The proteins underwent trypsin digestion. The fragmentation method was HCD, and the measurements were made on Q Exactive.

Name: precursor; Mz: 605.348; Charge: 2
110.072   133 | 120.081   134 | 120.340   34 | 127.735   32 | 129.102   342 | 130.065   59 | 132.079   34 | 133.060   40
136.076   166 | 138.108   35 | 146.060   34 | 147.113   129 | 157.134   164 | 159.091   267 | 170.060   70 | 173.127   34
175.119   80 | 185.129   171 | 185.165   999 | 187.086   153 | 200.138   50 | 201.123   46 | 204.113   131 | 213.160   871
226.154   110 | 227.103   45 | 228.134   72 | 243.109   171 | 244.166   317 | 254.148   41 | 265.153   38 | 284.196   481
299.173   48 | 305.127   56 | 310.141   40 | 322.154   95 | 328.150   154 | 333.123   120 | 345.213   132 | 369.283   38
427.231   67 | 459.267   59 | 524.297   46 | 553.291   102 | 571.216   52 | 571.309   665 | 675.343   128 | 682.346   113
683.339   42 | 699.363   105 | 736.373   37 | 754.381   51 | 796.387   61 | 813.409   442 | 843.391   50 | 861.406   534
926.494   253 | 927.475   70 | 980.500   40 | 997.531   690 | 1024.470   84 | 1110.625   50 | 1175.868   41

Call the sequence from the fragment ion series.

Precursor m/z 605.348, charge 2+, neutral mass 1208.681 Da.

y series | from C-terminus | start H2O + H+ (19.018):
y1 147.113: +128.095 = K
y2 244.166: +97.053 = P
y3 345.213: +101.047 = T
y5 571.309: +226.096 = a gap that may be E + P (this step gives no order)
y6 699.363: +128.054 = Q
y7 813.409: +114.046 = N
y8 926.494: +113.085 = L/I
y9 997.531: +71.037 = A
y10 1110.625: +113.094 = L/I
From the end of the y ladder to the whole peptide (MH+): 99.06 = V

Starting from a proton (1.007), the b series reads from the N-terminus:
b2 213.160: +212.153 = a gap that may be L/I + V (this step gives no order)
b3 284.196: +71.036 = A

What the steps support is VLALNQ<gap 226.096>TPK; they leave the rest open. Mass does not tell L from I, so L stands for either.

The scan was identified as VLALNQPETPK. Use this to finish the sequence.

226.096 Da is PE, whose residues add up to 226.095.
Calculated mass 1208.676 Da; observed 1208.681 Da.

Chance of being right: 99%
Ions assigned: y1 (147.11) | y2 (244.17) | y3 (345.21) | y5 (571.31) | y6 (699.36) | y7 (813.41) | y8 (926.49) | y9 (997.53) | y10 (1110.63) | b2 (213.16) | b3 (284.20) | y1-18 (129.10) | y2-18 (226.15) | y6-17 (682.35) | y7-17 (796.39) | y9-17 (980.50) | a2 (185.17) | int LA-28 (157.13) | int LA (185.13) | int LN-28 (200.14) | int PE (227.10) | int LN (228.13) | int NQ (243.11) | int ALN (299.17) | int PET-18 (310.14) | int PET (328.15) | int ALNQ (427.23)